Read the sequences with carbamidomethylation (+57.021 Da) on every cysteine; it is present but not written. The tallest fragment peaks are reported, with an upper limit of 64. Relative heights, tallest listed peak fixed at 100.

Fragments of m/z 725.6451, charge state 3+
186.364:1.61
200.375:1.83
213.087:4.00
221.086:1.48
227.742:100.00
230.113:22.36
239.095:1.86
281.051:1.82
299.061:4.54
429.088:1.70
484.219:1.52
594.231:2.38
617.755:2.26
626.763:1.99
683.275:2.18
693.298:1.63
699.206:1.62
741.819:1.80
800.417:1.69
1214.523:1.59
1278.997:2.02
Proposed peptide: QCEDLGAFTETMVVFGCPN, tentative, 60%
Neutral mass: 2173.913 Da
Fragment matches:
* 230.113 = y2
* 213.087 = y2-17
* 594.231 = y5
* 693.298 = y6

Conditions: Protease: trypsin. Which fragmentation method? HCD.